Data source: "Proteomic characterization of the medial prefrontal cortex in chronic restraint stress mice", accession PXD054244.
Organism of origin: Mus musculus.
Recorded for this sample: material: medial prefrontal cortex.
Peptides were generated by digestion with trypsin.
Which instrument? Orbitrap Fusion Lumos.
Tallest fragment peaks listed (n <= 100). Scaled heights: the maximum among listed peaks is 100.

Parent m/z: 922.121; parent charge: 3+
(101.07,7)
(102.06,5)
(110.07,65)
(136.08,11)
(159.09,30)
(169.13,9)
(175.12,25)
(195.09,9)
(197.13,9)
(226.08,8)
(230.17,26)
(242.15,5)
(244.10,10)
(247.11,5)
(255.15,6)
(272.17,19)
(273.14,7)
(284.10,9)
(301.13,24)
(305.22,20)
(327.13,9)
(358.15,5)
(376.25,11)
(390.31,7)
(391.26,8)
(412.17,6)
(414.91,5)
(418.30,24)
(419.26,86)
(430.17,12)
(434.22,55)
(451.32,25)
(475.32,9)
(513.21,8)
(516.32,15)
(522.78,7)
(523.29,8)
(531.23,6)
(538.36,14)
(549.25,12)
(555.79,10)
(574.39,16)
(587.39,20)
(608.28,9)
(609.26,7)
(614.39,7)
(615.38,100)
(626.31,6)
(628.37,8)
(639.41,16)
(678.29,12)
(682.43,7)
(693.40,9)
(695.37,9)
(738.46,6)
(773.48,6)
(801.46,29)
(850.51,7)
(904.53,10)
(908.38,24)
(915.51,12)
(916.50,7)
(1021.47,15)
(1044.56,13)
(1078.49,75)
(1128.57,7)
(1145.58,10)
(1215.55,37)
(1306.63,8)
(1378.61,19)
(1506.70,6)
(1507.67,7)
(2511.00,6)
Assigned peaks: 175.12 (y1), 434.22 (y3), 549.25 (y4), 678.29 (y5), 908.38 (y7), 1021.47 (y8), 1078.49 (y9), 1215.55 (y10), 608.28 (y10++), 1378.61 (y11), 1506.70 (y12), 419.26 (b1), 516.32 (b2), 615.38 (b3), 801.46 (b4), 915.51 (b5), 1044.56 (b6), 1145.58 (b7), 531.23 (y4-H2O), 1128.57 (b7-NH3), 391.26 (a1), 587.39 (a3), 169.13 (int. PV-CO), 195.09 (int. HG), 197.13 (int. PV), 226.08 (int. NE-H2O), 244.10 (int. NE), 273.14 (int. WN-CO), 301.13 (int. WN), 358.15 (int. YHG), 101.07 (imm. Q), 102.06 (imm. E), 110.07 (imm. H), 136.08 (imm. Y), 159.09 (imm. W), 305.22 (intact tag)
Rank 1: [TMTpro]-NPVWNETLQYHGITEEDMQR
Estimated confidence: 99%
PTMs: a TMTpro tag on the N-terminus | Monoisotopic mass: 2763.3247 Da | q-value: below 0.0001 | Protein match: Rabphilin-3A (Rph3a, P47708) | Position in protein: 443-462 | Organism: Mus musculus